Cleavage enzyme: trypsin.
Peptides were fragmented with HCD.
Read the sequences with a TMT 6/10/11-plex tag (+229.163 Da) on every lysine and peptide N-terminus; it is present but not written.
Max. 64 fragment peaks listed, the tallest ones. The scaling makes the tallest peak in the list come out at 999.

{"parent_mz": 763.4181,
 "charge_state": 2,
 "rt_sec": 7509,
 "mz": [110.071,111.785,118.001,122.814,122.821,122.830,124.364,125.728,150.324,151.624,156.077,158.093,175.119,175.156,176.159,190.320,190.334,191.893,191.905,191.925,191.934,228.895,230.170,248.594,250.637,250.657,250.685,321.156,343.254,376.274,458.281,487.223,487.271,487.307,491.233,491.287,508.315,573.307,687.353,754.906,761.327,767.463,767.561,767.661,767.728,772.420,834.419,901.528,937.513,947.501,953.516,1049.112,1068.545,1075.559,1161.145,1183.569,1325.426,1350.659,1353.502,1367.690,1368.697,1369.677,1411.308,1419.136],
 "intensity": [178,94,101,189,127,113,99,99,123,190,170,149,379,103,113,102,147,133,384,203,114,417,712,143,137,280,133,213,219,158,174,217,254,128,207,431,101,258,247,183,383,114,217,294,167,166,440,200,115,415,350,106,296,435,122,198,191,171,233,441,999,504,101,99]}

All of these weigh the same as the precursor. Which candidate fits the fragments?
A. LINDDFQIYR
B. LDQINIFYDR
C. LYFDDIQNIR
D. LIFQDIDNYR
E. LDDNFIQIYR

E, that is, LDDNFIQIYR.

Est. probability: 99%
Interpreted peaks: y1-NH3 = 158.093 | y1 = 175.119 | tag ion = 230.170 | y2-NH3 = 321.156 | b1 = 343.254 | b2 = 458.281 | b3 = 573.307 | b4 = 687.353 | precursor-NH3^2 = 754.906 | b5 = 834.419 | b6 = 947.501 | y7 = 953.516 | y8 = 1068.545 | b7 = 1075.559 | y9 = 1183.569